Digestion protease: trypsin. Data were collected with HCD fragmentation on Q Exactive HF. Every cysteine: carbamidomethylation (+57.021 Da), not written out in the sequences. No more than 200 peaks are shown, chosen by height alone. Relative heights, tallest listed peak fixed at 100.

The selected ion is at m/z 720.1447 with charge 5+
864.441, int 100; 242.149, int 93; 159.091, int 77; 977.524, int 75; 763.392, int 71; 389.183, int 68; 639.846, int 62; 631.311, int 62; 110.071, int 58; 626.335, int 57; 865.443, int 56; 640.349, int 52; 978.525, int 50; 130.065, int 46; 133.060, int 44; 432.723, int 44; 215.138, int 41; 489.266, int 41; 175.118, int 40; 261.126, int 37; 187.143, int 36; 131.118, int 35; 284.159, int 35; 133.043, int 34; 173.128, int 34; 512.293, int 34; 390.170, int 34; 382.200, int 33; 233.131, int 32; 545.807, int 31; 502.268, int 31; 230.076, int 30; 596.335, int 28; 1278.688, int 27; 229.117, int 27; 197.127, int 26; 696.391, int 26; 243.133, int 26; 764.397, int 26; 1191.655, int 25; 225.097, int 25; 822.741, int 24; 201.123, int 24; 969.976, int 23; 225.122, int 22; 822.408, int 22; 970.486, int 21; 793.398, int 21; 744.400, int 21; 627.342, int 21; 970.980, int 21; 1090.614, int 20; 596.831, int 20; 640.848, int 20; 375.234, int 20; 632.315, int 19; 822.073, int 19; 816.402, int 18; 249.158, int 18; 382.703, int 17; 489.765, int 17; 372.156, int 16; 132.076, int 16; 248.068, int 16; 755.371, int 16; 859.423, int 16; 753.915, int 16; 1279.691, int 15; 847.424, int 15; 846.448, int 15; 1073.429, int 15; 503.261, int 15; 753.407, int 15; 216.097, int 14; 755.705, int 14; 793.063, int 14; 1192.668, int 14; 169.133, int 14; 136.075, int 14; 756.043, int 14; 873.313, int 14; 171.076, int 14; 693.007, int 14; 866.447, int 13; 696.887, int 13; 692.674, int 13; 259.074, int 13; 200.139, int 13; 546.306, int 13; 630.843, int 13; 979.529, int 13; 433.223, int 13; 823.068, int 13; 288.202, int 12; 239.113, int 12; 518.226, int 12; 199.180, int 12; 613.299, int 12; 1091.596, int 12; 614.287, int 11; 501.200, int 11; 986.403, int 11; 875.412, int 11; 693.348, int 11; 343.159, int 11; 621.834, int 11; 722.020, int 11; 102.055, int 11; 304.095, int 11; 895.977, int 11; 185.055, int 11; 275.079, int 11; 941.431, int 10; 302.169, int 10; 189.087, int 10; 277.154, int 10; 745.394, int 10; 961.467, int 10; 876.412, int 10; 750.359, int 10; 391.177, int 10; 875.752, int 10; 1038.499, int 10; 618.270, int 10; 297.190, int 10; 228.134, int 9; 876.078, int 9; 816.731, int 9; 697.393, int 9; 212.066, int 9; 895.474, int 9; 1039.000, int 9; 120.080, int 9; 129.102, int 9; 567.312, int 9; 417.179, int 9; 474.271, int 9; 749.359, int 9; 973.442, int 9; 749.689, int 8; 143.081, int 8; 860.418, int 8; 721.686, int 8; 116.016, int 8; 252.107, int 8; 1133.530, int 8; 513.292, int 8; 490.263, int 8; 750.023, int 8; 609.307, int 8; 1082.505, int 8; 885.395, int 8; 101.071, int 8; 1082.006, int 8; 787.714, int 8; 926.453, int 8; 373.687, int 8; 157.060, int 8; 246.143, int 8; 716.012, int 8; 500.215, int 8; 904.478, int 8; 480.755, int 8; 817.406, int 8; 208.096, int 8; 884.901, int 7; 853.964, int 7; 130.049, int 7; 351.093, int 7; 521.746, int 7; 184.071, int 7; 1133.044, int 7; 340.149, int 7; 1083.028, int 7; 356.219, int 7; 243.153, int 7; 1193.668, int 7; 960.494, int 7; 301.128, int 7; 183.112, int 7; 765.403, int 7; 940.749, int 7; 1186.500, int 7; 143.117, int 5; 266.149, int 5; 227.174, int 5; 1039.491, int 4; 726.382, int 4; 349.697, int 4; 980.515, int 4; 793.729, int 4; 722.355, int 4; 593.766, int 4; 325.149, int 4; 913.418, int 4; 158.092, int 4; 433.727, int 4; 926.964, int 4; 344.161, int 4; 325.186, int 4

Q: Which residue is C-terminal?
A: The residue is arginine (R).

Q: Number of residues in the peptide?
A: Residue count: 30.

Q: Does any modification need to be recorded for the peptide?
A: Yes, this peptide carries oxidation on M3.

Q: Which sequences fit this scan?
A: LQM(ox)LELDNCSLTSHSCWNLSTILTHNHSLR, 0.99

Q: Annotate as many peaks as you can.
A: 864.441 [y7], 242.149 [b2], 159.091 [W immonium], 977.524 [y8], 763.392 [y6], 389.183 [b3], 639.846 [y11(2+)], 631.311 [b5], 110.071 [H immonium], 626.335 [y5], 865.443 [y7 isotope], 640.349 [y11(2+) isotope], 978.525 [y8 isotope], 432.723 [y7(2+)], 215.138 [internal LT], 489.266 [y8(2+)], 175.118 [y1], 261.126 [internal M(ox)L], 187.143 [internal LT-28], 284.159 [internal SLT-18], 133.043 [C(cam) immonium], 173.128 [internal SL-28], 512.293 [y4], 390.170 [internal M(ox)LE], 382.200 [y6(2+)], 233.131 [internal M(ox)L-28], 545.807 [y9(2+)], 502.268 [b4], 230.076 [internal DN], 596.335 [y10(2+)], 1278.688 [y11], 229.117 [internal LD], 197.127 [internal LT-18], 696.391 [y12(2+)], 243.133 [internal LE], 764.397 [y6 isotope], 1191.655 [y10], 225.097 [internal SH], 822.741 [y21(3+) 2nd isotope], 201.123 [internal SL], 969.976 [y16(2+)], 225.122 [b2-17], 822.408 [y21(3+) isotope], 970.486 [y16(2+) isotope], 793.398 [y20(3+) isotope], 744.400 [b6], 627.342 [y5 isotope], 970.980 [y16(2+) 2nd isotope], 1090.614 [y9], 640.848 [y11(2+) 2nd isotope], 375.234 [y3], 632.315 [b5 isotope], 822.073 [y21(3+)], 382.703 [y6(2+) isotope], 489.765 [y8(2+) isotope], 372.156 [b3-17], 248.068 [internal CS], 755.371 [y19(3+)], 859.423 [b7], 753.915 [y13(2+) isotope], 1279.691 [y11 isotope], 847.424 [y7-17], 846.448 [y14(2+)], 753.407 [y13(2+)], 755.705 [y19(3+) isotope], 793.063 [y20(3+)], 1192.668 [y10 isotope], 756.043 [y19(3+) 2nd isotope], 171.076 [internal TS-18], 693.007 [y17(3+) isotope], 866.447 [y7 2nd isotope], 696.887 [y12(2+) isotope], 692.674 [y17(3+)], 200.139 [internal NL-28], 546.306 [y9(2+) isotope], 630.843 [y11-18(2+)], 979.529 [y8 2nd isotope], 433.223 [y7(2+) isotope], 288.202 [y2], 239.113 [internal TH], 518.226 [internal QM(ox)LE], 199.180 [internal IL-28], 613.299 [b5-18], 614.287 [b5-17], 875.412 [y22(3+)], 343.159 [internal LDN], 102.055 [E immonium], 275.079 [internal NC], 302.169 [internal SLT], 189.087 [internal TS], 961.467 [y16-17(2+)], 391.177 [internal M(ox)LE isotope], 875.752 [y22(3+) isotope], 1038.499 [y17(2+)], 228.134 [internal NL], 697.393 [y12(2+) 2nd isotope], 1039.000 [y17(2+) isotope], 567.312 [b5-64], 474.271 [a4], 252.107 [internal HN], 513.292 [y4 isotope], 490.263 [y8(2+) 2nd isotope], 609.307 [y5-17], 101.071 [Q immonium], 373.687 [y6-17(2+)], 480.755 [y8-17(2+)], 356.219 [internal LEL], 243.153 [b2 isotope], 1193.668 [y10 2nd isotope], 960.494 [y8-17], 301.128 [internal WN], 183.112 [internal SL-18], 765.403 [y6 2nd isotope], 227.174 [internal IL], 726.382 [b6-18], 793.729 [y20(3+) 2nd isotope], 158.092 [y1-17], 433.727 [y7(2+) 2nd isotope], 344.161 [internal LDN isotope], 325.186 [b3-64]

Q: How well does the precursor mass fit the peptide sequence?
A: Calculated m/z: 720.1467; error: -2.7 ppm.

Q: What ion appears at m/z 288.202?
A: The ion at m/z 288.202 is y2, corresponding to the last 2 residues (LR), charge 1+.

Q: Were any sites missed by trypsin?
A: None.

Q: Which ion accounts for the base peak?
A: What appears at m/z 864.441 is y7, namely the last 7 residues (THNHSLR), charge 1+.